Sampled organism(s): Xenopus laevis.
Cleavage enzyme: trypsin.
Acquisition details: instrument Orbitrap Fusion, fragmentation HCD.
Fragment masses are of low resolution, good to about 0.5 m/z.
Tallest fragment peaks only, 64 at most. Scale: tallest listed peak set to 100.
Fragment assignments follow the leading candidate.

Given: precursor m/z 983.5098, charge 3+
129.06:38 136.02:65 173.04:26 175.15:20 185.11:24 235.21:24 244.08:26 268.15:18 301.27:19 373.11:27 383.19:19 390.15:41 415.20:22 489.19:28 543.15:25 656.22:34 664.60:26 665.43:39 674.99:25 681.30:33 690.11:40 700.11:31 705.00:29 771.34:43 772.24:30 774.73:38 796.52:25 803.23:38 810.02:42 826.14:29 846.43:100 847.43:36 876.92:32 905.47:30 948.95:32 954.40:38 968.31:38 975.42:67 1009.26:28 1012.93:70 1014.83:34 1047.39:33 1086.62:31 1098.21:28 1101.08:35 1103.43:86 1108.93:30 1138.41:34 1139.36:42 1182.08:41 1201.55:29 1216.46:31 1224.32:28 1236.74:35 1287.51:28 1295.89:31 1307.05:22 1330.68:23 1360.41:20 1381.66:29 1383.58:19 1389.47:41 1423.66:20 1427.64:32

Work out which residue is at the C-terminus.
Lysine, written K.

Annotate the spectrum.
{"129.06": "y1-18", "136.02": "Imm-Y", "173.04": "b2", "268.15": "b3-18", "373.11": "y3-17", "390.15": "y3", "489.19": "y4", "846.43": "y8", "847.43": "y8 iso1", "954.40": "y18^2", "975.42": "y9", "1047.39": "y20^2", "1103.43": "y10", "1182.08": "y23^2", "1216.46": "y11", "1287.51": "y12", "1427.64": "b15"}

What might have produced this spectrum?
{"ATLVSDIVGGKDTAVYAAIQEGVNSVNEK": 0.99}

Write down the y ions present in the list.
y3, y4, y8, y9, y10, y11, y12, y18, y20 and y23.

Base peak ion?
The ion y8 gives the peak at m/z 846.43; it corresponds to the last 8 residues (GVNSVNEK), charge 1+.